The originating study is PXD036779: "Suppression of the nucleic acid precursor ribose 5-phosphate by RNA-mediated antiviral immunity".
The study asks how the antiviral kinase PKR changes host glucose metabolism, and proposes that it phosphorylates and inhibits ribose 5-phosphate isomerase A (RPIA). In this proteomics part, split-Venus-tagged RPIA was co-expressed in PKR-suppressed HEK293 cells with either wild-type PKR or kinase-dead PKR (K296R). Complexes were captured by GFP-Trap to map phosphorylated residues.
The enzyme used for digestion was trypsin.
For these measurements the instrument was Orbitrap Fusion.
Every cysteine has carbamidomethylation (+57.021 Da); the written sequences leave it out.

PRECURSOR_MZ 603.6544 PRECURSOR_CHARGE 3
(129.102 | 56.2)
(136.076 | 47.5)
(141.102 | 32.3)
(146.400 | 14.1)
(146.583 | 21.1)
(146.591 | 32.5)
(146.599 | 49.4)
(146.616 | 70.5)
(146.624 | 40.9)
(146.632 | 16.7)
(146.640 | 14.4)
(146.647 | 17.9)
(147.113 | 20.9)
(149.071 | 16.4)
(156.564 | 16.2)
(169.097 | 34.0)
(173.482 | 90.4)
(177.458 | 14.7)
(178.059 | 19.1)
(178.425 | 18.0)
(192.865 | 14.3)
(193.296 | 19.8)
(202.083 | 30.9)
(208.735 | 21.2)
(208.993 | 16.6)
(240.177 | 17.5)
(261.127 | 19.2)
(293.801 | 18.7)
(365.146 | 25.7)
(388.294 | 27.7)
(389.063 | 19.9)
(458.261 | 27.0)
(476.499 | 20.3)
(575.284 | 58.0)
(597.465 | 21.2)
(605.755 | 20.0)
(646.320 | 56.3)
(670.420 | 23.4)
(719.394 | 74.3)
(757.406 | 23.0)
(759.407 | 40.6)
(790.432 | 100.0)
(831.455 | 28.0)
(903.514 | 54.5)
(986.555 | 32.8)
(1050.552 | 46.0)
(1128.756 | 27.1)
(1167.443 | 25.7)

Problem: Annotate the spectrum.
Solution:
147.113 → y1
388.294 → y3
719.394 → y6
790.432 → y7
903.514 → y8
1050.552 → y9
169.097 → b2
646.320 → b6
759.407 → b7
129.102 → y1-H2O
986.555 → y9-CH4SO
141.102 → a2
365.146 → SNY internal
458.261 → TDKI internal
575.284 → PISNY internal
136.076 → Y immonium

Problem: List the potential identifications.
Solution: APISNYIM(+15.99)LADTDKIK
Posterior probability: 99%
Competing matches: none